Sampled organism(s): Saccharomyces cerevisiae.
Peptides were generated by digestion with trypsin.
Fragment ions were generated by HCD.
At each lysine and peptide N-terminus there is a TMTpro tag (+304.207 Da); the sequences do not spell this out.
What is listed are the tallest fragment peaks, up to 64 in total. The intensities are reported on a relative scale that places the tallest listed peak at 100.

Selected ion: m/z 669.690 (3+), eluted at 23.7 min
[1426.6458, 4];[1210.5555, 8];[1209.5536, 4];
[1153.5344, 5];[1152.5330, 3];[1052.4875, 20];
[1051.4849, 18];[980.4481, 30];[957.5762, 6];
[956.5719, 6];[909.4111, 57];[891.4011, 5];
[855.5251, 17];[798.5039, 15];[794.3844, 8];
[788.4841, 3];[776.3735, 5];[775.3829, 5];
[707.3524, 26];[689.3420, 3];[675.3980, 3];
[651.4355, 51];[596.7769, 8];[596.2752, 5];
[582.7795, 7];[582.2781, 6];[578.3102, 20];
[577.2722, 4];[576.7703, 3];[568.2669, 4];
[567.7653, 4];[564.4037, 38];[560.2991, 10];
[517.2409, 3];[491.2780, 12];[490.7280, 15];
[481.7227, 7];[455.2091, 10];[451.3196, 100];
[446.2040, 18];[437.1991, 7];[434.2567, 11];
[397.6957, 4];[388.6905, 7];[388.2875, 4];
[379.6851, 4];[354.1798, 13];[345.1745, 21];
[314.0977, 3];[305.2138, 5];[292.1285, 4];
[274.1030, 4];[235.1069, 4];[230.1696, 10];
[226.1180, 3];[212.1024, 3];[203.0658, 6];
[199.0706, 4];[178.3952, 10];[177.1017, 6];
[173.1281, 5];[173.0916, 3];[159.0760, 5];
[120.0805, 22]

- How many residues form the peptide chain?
  Its length is 14 residues.

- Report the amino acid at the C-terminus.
  K = lysine.

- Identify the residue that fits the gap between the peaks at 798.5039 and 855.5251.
  For a gap of 57.0212, the match is glycine (G), with residue mass 57.0215.

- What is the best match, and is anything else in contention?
  EGSESDAATGFSIK
Confidence: 99%
Alternatives: none in contention

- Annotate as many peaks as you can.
  imm(F) 120.0805, internal-TG 159.0760, internal-AT 173.0916, internal-SD 203.0658, internal-FS 235.1069, internal-GSE 274.1030, internal-GFS 292.1285, intact tag 305.2138, b(1) 434.2567, y(1) 451.3196, b(2) 491.2780, b(3)-H2O 560.2991, y(2) 564.4037, b(3) 578.3102, y(3) 651.4355, b(4)-H2O 689.3420, b(4) 707.3524, b(5)-H2O 776.3735, b(5) 794.3844, y(4) 798.5039, y(5) 855.5251, b(6)-H2O 891.4011, b(6) 909.4111, y(6) 956.5719, y(6) isotope 957.5762, b(7) 980.4481, b(8) 1051.4849, b(8) isotope 1052.4875, b(9) 1152.5330, b(9) isotope 1153.5344, b(10) 1209.5536

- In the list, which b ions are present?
  b1, b2, b3, b4, b5, b6, b7, b8, b9 and b10.

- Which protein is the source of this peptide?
  Cell wall protein CWP1 (CWP1, P28319), residues 85 to 98.